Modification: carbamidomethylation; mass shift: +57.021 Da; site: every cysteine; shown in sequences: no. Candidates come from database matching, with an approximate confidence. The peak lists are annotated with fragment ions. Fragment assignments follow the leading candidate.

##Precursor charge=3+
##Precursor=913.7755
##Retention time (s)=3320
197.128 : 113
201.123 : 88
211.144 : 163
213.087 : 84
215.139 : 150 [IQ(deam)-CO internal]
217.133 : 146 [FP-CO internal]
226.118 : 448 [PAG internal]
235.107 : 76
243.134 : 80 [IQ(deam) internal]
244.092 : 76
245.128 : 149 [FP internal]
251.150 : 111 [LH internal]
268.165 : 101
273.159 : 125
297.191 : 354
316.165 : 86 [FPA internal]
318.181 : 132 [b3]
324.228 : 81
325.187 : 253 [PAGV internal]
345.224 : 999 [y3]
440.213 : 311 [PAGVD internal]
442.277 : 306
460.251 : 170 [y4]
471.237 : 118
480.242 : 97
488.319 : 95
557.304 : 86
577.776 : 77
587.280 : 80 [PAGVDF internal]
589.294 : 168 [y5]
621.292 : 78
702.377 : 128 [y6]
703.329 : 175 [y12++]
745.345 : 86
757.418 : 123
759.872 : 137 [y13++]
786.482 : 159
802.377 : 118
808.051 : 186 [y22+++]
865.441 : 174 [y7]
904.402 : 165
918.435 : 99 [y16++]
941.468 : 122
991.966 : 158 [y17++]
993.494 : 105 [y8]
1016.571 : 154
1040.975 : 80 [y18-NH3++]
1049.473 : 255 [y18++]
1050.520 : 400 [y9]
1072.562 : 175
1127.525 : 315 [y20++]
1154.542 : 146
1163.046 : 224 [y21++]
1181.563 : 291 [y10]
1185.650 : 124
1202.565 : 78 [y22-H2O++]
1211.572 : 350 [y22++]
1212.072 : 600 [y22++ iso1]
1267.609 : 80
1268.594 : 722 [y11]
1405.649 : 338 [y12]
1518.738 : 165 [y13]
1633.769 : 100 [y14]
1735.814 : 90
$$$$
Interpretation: GIFPAGVDFTTDLHSMGQYIQ(deam)DGLR
Est. probability: 0.99
Modified residues: deamidation on Q21; Chemical formula: C122H183N31O39S; Calculated mass: 2738.3010 Da; Share of listed intensity explained: 70%; Bond coverage: 18 of 24; Neutral mass: 2738.305 Da; Order not fixed by the main ion series: G1-F3, G6-V7, G23-R25

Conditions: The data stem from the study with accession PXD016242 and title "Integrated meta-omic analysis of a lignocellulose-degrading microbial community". Conditions of this sample: organism: SEM1b microbial consortium (Ruminiclostridium thermocellum, Coprothermobacter proteolyticus, Methanothermobacter thermautotrophicus and others); material: cells from culture; medium: spruce cellulose medium; time: 18 h. Enzyme: trypsin. Fragmentation: HCD; instrument: Q Exactive.